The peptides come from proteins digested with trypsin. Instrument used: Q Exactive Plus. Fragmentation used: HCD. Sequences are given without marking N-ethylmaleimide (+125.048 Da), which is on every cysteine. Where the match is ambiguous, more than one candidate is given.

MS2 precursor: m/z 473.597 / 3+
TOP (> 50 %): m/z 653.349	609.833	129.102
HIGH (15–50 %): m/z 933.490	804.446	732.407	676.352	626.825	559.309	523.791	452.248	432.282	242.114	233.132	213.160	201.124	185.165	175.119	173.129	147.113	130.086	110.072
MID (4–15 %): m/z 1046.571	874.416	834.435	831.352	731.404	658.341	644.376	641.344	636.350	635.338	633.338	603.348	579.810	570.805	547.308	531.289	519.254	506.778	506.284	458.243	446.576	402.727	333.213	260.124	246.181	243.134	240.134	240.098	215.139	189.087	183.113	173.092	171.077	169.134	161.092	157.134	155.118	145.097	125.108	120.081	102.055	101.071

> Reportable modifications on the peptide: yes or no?
Modifications to report: none.

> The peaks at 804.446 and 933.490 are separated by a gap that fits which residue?
The two peaks differ by 129.044; this matches glutamate (E), residue mass 129.043.

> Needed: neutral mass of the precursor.
Taking the proton mass 1.00728 off the m/z and then multiplying by 3 gives 1417.769 Da.

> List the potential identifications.
#1 LSTAIEKEDVSVK | 0.99

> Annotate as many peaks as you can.
| m/z | ion |
|---|---|
| 653.349 | y12^2+ |
| 609.833 | y11^2+ |
| 129.102 | y1-H2O |
| 173.129 | a2 |
| 147.113 | y1 |
| 559.309 | y10^2+ |
| 201.124 | b2 |
| 933.490 | y8 |
| 523.791 | y9^2+ |
| 432.282 | y4 |
| 130.086 | y1-NH3 |
| 804.446 | y7 |
| 242.114 | STA-H2O internal |
| 676.352 | y6 |
| 458.243 | y8-H2O^2+ |
| 145.097 | TA-CO internal |
| 1046.571 | y9 |
| 173.092 | TA internal |
| 333.213 | y3 |
| 260.124 | STA internal |
| 658.341 | y6-H2O |
| 102.055 | Imm-E |
| 246.181 | y2 |
| 547.308 | y5 |
| 171.077 | ST-H2O internal |
| 215.139 | IE-CO internal |
| 161.092 | ST-CO internal |
| 243.134 | IE internal |
| 402.727 | y7^2+ |
| 183.113 | b2-H2O |
| 189.087 | ST internal |

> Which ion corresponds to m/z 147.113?
The identity of the m/z 147.113 peak is y1: the last residue (K), charge 1+.

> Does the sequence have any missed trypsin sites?
Missed cleavages: 1; C-terminal to K7.